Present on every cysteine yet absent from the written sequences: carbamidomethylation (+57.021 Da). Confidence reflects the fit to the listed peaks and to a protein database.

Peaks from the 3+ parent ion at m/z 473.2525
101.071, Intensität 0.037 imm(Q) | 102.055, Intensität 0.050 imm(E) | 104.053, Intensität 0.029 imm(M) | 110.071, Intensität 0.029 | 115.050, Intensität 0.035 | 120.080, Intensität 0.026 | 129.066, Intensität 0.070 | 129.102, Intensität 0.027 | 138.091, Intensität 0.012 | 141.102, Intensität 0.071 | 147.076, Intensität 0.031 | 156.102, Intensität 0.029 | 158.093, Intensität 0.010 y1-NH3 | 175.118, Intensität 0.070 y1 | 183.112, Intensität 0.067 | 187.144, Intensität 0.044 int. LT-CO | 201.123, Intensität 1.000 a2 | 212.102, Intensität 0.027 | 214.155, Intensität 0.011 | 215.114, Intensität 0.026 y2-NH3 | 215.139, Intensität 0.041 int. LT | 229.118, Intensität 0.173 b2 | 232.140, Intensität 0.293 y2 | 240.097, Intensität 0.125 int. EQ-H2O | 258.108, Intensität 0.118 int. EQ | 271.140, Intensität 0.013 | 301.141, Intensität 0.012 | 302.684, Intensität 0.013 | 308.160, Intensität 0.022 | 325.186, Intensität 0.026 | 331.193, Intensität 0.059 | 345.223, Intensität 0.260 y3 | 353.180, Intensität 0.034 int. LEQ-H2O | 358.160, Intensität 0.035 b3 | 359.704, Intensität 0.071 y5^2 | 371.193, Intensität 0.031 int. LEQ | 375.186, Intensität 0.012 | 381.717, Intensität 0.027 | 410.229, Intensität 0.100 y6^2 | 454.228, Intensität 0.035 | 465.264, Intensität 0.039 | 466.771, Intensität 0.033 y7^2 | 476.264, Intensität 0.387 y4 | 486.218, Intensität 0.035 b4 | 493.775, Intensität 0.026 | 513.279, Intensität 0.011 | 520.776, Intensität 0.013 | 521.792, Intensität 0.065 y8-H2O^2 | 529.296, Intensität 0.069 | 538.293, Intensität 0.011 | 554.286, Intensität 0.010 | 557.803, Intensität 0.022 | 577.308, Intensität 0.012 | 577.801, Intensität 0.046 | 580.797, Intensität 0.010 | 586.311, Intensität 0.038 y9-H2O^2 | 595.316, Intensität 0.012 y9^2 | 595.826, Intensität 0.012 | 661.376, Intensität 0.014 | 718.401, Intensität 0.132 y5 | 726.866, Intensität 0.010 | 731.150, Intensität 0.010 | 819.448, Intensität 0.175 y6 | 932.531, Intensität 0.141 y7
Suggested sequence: DLEQLTK(+114.04)MLGR (99%)
Elemental formula: C59H104N18O20S | Precursor mass error: -2.7 ppm | Measured neutral mass: 1416.736 Da

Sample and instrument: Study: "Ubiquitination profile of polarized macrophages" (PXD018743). Source organism: Mus musculus. The sample: material: macrophages; treatment: interleukin-4; extract: K-ε-GG ubiquitin remnant peptide enrichment. The peptides result from digestion with trypsin. The spectra come from Q Exactive, and fragmentation was by HCD.